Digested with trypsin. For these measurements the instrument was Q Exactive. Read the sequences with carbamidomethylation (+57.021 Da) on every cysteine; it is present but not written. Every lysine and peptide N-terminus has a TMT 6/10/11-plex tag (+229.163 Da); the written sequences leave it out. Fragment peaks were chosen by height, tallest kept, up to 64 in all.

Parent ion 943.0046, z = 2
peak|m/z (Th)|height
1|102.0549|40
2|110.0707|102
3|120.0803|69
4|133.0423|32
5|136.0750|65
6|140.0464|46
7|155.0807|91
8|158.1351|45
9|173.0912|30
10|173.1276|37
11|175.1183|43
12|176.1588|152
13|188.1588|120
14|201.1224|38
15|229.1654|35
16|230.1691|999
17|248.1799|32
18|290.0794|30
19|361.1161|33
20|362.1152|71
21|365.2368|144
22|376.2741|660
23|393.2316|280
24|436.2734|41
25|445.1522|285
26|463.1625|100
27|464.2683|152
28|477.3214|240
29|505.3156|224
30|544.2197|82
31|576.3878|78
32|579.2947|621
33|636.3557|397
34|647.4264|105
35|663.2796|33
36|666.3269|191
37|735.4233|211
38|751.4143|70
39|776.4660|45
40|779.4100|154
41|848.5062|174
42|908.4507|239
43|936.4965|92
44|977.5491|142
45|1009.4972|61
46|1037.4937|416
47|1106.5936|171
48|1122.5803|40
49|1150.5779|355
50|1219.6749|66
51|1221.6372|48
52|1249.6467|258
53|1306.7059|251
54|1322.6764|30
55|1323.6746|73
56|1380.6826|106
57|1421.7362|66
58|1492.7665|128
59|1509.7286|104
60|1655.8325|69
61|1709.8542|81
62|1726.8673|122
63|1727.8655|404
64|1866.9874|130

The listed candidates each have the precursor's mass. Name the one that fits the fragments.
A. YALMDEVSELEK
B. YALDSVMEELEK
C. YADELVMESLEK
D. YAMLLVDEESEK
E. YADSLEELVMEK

The peptide is YADSLEELVMEK (E).

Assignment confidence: almost certain, 99%
Explained peaks: Imm-E = 102.0549; Imm-Y = 136.0750; int. SL-CO = 173.1276; int. SL = 201.1224; tag ion = 230.1691; a(1)+ = 365.2368; y(1)+ = 376.2741; b(1)+ = 393.2316; a(2)+ = 436.2734; b(2)+ = 464.2683; y(2)+ = 505.3156; b(3)+ = 579.2947; y(3)+ = 636.3557; b(4)+ = 666.3269; y(4)+ = 735.4233; a(5)+ = 751.4143; b(5)+ = 779.4100; y(5)+ = 848.5062; b(6)+ = 908.4507; y(6)+ = 977.5491; a(7)+ = 1009.4972; b(7)+ = 1037.4937; y(7)+ = 1106.5936; a(8)+ = 1122.5803; b(8)+ = 1150.5779; y(8)+ = 1219.6749; b(9)+ = 1249.6467; y(9)+ = 1306.7059; b(10)+ = 1380.6826; y(10)+ = 1421.7362; y(11)+ = 1492.7665; b(11)+ = 1509.7286